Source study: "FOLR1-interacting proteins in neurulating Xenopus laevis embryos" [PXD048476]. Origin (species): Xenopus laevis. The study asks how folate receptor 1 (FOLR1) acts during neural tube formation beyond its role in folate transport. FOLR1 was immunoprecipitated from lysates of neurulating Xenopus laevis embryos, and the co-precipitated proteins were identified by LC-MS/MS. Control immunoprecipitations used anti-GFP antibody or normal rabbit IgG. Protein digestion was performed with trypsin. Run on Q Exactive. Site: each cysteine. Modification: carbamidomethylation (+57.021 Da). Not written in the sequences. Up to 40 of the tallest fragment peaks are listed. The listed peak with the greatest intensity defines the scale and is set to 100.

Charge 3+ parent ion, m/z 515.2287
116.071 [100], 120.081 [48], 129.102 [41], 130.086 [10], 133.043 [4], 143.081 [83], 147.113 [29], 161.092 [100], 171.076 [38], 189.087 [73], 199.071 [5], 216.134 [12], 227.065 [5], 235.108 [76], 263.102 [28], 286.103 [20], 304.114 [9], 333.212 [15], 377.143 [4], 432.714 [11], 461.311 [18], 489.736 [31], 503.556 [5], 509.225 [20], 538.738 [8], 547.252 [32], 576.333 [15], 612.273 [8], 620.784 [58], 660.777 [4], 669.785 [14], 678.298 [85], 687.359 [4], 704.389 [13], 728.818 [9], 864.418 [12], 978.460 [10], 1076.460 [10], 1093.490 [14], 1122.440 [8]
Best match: STDFN(deam)NCQDKVSK
P(correct): 98%
Monoisotopic mass: 1542.6620 Da
Share of listed intensity explained: 81%
Peak annotations: 161.09 a2, 678.30 y11^2, 235.11 int. DF-CO, 189.09 b2, 620.78 y10^2, 120.08 immonium F, 129.10 y1-H2O, 171.08 b2-H2O, 547.25 y9^2, 489.74 y8^2, 147.11 y1, 263.10 int. DF, 286.10 b3-H2O, 509.23 precursor-H2O^3, 461.31 y4, 333.21 y3, 576.33 y5, 1093.49 y9, 669.79 y11-NH3^2, 704.39 y6, 864.42 y7, 216.13 y2-H2O, 432.71 y7^2, 130.09 y1-NH3, 978.46 y8, 1076.46 y9-NH3, 728.82 y12^2, 304.11 b3, 538.74 y9-NH3^2, 612.27 y10-NH3^2, 377.14 int. FN(deam)N, 687.36 y6-NH3, 133.04 immonium C(cam)